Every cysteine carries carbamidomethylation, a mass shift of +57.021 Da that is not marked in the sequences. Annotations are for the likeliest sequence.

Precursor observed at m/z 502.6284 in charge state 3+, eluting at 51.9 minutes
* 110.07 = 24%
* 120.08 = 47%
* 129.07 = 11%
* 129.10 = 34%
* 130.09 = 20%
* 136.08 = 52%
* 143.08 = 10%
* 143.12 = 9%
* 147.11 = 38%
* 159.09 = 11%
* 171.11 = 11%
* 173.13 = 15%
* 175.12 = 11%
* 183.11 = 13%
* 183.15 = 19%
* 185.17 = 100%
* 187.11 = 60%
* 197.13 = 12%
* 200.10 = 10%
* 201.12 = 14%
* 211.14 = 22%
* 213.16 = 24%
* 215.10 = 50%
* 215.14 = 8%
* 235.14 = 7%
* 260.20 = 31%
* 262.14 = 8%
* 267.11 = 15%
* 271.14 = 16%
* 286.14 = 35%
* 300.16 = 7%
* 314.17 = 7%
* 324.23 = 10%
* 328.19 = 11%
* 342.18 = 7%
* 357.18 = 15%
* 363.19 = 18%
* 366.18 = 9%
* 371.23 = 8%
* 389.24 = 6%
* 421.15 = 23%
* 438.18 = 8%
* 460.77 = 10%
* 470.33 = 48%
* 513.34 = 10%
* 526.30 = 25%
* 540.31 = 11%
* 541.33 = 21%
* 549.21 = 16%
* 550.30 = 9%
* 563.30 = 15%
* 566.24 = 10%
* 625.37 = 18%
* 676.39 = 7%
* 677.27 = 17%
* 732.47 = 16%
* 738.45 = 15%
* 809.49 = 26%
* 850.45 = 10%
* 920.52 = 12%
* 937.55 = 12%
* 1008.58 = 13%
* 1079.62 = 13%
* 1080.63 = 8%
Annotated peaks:
imm H 110.07
y1-18 129.10
y1-17 130.09
y1 147.11
a2 185.17
b2 213.16
y2 260.20
internal AAQ 271.14
internal DVA 286.14
internal VDV 314.17
b3 328.19
internal AAQA 342.18
internal DVAA 357.18
internal VHE 366.18
y3-18 371.23
y3 389.24
y8-17^2+ 460.77
y4 526.30
y10^2+ 540.31
y5 625.37
y6 738.45
y7 809.49
y8-17 920.52
y8 937.55
y9 1008.58
y10 1079.62
Possible peptides:
* LVDVAAQAIVHELK: high
PTMs: none
Mass error: +1.4 ppm
Intensity explained: 45%
Bond coverage: 12 of 13
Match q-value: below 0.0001
Probable co-eluting peptide: CPYQQVYVPILK (3+, m/z 503.27): b3 421.15, y4 470.33, b4 549.21, b5 677.27, y6 732.47

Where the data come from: Protein digestion was performed with trypsin. Fragmentation was done with HCD.